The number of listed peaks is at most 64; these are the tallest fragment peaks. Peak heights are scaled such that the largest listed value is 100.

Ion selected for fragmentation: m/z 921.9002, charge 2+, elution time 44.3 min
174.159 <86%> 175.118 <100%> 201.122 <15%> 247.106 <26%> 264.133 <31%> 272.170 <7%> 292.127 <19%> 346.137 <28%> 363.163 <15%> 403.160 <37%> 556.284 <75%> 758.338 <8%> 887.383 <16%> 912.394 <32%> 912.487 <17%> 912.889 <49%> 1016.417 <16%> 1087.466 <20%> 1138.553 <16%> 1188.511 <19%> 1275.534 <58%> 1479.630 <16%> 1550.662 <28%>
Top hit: QYAGFSTAEESN(deam)AFYR as its M+1 isotope 90%
Mods: deamidation on N12; Matched intensity: 77%; Order not fixed by the main ion series: Q1-Y2, G4-F5, S11-N12, A13-Y15
Peak labels: 175.118: y1 | 264.133: a2 | 292.127: b2 | 346.137: b3-NH3 | 363.163: b3 | 403.160: b4-NH3 | 556.284: y4 | 758.338: y6 | 887.383: y7 | 912.394: precursor-H2O++ | 912.889: precursor-NH3++ | 1016.417: y8 | 1087.466: y9 | 1188.511: y10 | 1275.534: y11 | 1479.630: y13 | 1550.662: y14

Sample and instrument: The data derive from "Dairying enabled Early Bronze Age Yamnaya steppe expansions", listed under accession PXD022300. Recorded for this sample: organism: Homo sapiens; material: dental calculus (ancient). Protease for the digest: trypsin. Spectrometer: Q Exactive HF.